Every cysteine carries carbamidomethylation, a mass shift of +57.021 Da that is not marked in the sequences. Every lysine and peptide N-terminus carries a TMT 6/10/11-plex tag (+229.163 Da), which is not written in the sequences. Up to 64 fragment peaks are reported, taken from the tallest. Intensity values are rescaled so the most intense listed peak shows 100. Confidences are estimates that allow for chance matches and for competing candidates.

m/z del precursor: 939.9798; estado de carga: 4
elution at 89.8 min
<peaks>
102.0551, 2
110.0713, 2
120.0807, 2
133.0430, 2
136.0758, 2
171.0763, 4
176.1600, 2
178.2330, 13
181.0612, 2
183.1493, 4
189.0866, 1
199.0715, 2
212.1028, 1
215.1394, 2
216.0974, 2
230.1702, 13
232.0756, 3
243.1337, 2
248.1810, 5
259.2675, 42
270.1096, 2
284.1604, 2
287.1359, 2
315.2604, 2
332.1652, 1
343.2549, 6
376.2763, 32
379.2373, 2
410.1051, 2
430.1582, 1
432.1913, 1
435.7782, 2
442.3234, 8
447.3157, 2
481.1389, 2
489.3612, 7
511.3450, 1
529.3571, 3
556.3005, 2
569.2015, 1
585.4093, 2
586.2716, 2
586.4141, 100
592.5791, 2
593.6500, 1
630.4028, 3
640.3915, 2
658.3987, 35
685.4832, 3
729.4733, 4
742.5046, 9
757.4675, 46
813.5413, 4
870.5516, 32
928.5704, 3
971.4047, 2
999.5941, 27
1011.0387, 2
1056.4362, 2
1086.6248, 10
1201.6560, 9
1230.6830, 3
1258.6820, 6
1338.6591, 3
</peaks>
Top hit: LVSEVLESNGSTSQASICASTLAM(+15.99)M(+15.99)DAGVPIK (fairly high)
Chemical formula: C152[13C]8H272N38[15N]2O56S3
Monoisotopic mass: 3755.9037 Da
Intensity explained: 75%
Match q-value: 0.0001
Protein: Polyribonucleotide nucleotidyltransferase (pnp, P50849)
Location: 428-459
What each peak is: 376.2763 [y1] | 489.3612 [y2] | 586.4141 [y3] | 685.4832 [y4] | 742.5046 [y5] | 813.5413 [y6] | 928.5704 [y7] | 343.2549 [b1] | 442.3234 [b2] | 529.3571 [b3] | 658.3987 [b4] | 757.4675 [b5] | 870.5516 [b6] | 999.5941 [b7] | 1086.6248 [b8] | 511.3450 [b3-H2O] | 640.3915 [b4-H2O] | 315.2604 [a1] | 630.4028 [a4] | 729.4733 [a5] | 171.0763 [internal ST-H2O] | 189.0866 [internal ST] | 215.1394 [internal TL] | 216.0974 [internal SQ] | 232.0756 [internal CA] | 243.1337 [internal LE] | 287.1359 [internal SQA] | 332.1652 [internal LAM(+15.99)] | 410.1051 [internal M(+15.99)M(+15.99)D] | 432.1913 [internal ASIC] | 102.0551 [imm E] | 133.0430 [imm C(cam)] | 230.1702 [cleaved tag]

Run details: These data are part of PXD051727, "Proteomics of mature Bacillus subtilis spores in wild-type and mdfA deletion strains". Organism: Bacillus subtilis PY79. Sample details: strain: PY79; material: mature spores; extract: high pH reversed-phase peptide fraction; fraction: 4. Proteins were subjected to digestion with trypsin. The mass spectrometer used for acquisition was Orbitrap Fusion.